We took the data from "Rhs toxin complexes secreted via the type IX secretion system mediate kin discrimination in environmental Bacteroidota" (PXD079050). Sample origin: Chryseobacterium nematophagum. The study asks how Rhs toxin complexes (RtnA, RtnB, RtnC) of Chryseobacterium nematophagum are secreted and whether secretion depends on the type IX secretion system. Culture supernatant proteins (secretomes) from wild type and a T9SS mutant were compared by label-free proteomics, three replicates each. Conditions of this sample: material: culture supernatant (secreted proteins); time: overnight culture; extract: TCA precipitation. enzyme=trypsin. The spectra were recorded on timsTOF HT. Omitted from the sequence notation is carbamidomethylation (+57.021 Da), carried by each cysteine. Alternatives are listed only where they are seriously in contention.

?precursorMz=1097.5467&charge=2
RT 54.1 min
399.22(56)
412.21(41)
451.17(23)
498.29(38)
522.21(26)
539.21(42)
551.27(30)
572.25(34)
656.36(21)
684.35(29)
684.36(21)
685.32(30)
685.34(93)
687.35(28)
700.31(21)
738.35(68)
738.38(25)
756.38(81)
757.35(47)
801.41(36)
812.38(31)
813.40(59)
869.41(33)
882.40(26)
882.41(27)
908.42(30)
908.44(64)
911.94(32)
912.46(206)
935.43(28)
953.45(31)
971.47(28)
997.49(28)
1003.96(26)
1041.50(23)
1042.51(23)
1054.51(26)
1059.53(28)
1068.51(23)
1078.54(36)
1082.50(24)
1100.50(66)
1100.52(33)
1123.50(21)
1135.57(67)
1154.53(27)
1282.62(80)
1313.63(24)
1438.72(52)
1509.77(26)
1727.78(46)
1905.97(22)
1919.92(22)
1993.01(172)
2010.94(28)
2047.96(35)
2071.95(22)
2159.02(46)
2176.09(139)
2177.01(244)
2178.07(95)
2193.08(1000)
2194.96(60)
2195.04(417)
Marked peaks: 551.27 [y5] | 908.44 [y9] | 1078.54 [y11 +GI] | 1135.57 [y12 +G] | 1282.62 [y13 +F] | 1438.72 [y15 +GV] | 1509.77 [y16 +A] | 1993.01 [y20] | 412.21 [b4] | 572.25 [b5 +C] | 685.34 [b6 +I] | 756.38 [b7 +A] | 813.40 [b8 +G] | 912.46 [b9 +V] | 1059.53 [b10 +F] | 2047.96 [b21] | 738.35 [b7-H2O] | 1041.50 [b10-H2O] | 1042.51 [b10-NH3]
Suggested sequence: SNPLCIAGVFGGINSGVSSETK [firm, 99%]
Modifications: only the fixed ones | Formula: C93H152N26O33S | Mass error: +2.4 ppm | Share of listed intensity explained: 28% | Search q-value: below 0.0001 | Order not shown by the fragments: S1-N2, P3-L4, G12-I13, N14-V17, S18-T21